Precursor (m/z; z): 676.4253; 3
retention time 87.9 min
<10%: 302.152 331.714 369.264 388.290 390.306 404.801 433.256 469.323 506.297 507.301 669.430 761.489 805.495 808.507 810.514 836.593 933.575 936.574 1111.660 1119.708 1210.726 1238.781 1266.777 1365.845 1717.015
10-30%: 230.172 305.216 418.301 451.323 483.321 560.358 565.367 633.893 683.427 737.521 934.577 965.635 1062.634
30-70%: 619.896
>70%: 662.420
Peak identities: 451.323: y1 +K[TMTpro]; 565.367: y2 +N; 662.420: y3 +P; 331.714: y3^2+; 761.489: y4 +V; 1062.634: y7 +PGF; 737.521: b1 +[TMTpro]-K[TMTpro]; 369.264: b1^2+; 836.593: b2 +V; 965.635: b3 +E; 483.321: b3^2+; 1119.708: b5 +PG; 560.358: b5^2+; 1266.777: b6 +F; 633.893: b6^2+; 1365.845: b7 +V; 683.427: b7^2+; 1238.781: a6; 302.152: internal-PGF; 305.216: cleaved tag
Best candidate: [TMTpro]-K[TMTpro]VEPGFVPNK[TMTpro] (near certain, 99%)
Bonds covered: 8 of 9
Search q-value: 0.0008
From protein: Serine/threonine-protein kinase 32C (Stk32c, Q8QZV4)
Organism: Mus musculus
Neutral mass: 2026.254 Da

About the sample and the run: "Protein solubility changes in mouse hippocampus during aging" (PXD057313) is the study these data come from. The sample is from Mus musculus. Recorded for this sample: run type: fraction series; material: hippocampus; fraction: 11. Proteins were cut into peptides with trypsin. The instrument in this experiment was Orbitrap Exploris 480; ions were fragmented by HCD.